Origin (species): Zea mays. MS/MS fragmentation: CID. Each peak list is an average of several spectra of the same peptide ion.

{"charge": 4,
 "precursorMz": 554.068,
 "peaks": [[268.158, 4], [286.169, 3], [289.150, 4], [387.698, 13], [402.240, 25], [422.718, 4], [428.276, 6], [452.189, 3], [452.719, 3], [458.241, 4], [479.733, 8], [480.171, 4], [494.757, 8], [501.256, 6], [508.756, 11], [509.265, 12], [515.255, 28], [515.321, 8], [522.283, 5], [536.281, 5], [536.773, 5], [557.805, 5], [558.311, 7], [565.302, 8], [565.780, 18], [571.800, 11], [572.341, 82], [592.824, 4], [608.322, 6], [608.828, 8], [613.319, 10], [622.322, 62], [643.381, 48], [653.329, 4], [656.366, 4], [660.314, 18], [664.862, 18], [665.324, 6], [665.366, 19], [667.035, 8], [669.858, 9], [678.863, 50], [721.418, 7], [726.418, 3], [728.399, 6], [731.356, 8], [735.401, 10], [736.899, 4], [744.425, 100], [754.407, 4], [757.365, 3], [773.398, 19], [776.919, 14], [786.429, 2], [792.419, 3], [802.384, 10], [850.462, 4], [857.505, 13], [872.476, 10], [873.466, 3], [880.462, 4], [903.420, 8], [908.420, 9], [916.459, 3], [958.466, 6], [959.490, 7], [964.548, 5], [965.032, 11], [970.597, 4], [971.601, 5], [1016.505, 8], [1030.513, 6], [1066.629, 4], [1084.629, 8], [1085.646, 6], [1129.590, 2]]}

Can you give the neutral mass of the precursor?
2212.243 Da, calculated as (m/z − 1.00728) × 4.

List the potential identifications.
LTAPERPNHINLITAGLLNR (high)

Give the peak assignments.
268.158: b3-H2O, 286.169: b3, 402.240: y3, 508.756: b9(2+), 509.265: b9(2+) 13C, 515.321: y4, 565.302: b10(2+), 572.341: y5, 613.319: b11-H2O(2+), 622.322: b11(2+), 643.381: y6, 667.035: y18(3+), 669.858: b12-H2O(2+), 678.863: b12(2+), 726.418: y7-H2O, 731.356: internal PERPNH, 735.401: b13(2+), 744.425: y7, 776.919: b14-H2O(2+), 857.505: y8, 970.597: y9, 971.601: y9 13C, 1016.505: b9, 1066.629: y10-H2O, 1084.629: y10, 1085.646: y10 13C, 1129.590: b10

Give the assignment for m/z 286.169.
m/z 286.169 is identified as b3, representing the first 3 residues (LTA), charge 1+.

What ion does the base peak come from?
The signal at m/z 744.425 is annotated y7: the last 7 residues (TAGLLNR), charge 1+.

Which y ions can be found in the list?
y3, y4, y5, y6, y7, y8, y9, y10 and y18.